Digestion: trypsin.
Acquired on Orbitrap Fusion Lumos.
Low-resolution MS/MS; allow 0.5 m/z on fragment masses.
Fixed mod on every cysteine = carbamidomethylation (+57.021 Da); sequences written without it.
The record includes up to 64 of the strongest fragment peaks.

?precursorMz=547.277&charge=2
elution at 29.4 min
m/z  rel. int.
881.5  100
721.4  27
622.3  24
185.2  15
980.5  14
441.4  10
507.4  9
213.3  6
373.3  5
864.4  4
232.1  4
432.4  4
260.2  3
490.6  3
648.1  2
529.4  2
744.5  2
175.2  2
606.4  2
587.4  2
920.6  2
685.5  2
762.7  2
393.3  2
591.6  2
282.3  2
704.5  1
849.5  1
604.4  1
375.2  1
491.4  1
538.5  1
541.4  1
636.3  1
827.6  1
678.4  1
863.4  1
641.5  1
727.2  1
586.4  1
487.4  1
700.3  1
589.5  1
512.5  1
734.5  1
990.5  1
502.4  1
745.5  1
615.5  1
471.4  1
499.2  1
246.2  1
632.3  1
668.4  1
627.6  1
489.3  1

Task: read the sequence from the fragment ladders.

The precursor appears at m/z 547.277 with charge 2+; its neutral mass is 1092.539 Da.

y series, reading in from the C-terminus, initial value water plus a proton (19.018):
y1 175.2: +156.2 = R
y(n) 507.4: +332.2 = a gap (residues unknown)
y(n) 622.3: +114.9 = D
y(n) 721.4: +99.1 = V
y(n) 881.5: +160.1 = C(+57.02)
y(n) 980.5: +99.0 = V
Intact peptide (MH+) less the final y ion: 113.0 = L/I

We read the b series from the N-terminus, starting from a proton (1.007):
b2 213.3: +212.3 = tentatively D + P, or L/I + V, order unknown
b3 373.3: +160.0 = C(+57.02)

Result: LVCVD<332.2>R, incomplete where a mass is shown. L = Leu or Ile.

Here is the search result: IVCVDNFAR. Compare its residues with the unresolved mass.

NFA weighs 332.148, for the gap of 332.2.
Total: 1092.539 Da calculated, 1092.539 Da from the precursor.

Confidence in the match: secure, 99%
Fragment matches: y1 = 175.2; y4 = 507.4; y5 = 622.3; y6 = 721.4; y7 = 881.5; y7(2+) = 441.4; y8 = 980.5; b2 = 213.3; b3 = 373.3; y7-NH3 = 864.4; y7-H2O(2+) = 432.4; a2 = 185.2